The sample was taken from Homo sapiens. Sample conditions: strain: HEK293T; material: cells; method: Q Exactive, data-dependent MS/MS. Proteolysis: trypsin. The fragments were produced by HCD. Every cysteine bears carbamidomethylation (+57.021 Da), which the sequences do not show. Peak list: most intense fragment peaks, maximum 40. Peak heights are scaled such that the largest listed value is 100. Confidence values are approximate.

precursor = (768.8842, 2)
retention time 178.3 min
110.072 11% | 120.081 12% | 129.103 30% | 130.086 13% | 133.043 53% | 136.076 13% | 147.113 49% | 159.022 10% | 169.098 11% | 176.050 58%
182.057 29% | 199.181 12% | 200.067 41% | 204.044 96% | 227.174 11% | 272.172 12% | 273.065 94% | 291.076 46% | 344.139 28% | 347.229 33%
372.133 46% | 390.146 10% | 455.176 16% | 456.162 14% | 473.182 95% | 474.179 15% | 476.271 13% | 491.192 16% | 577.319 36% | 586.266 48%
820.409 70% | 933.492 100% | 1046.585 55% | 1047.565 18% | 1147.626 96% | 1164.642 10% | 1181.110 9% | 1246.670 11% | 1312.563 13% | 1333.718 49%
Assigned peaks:
147.113 y1
347.229 y3
476.271 y4
577.319 y5
820.409 y7
933.492 y8
1046.585 y9
1147.626 y10
1333.718 y12
204.044 b1
291.076 b2
390.146 b3
491.192 b4
129.103 y1-H2O
130.086 y1-NH3
273.065 b2-H2O
372.133 b3-H2O
473.182 b4-H2O
586.266 b5-H2O
176.050 a1
199.181 internal LL-CO
227.174 internal LL
133.043 immonium C(cam)
Best match: [Carbamyl]-CSVTLLNETESLK
Confidence: very high
Mods: carbamylation on the N-terminus; Chemical formula: C63H109N17O25S; Explained intensity: 81%; Cleavages seen: 10 of 12; Residues whose order the peaks leave open: N7-E8, S11-L12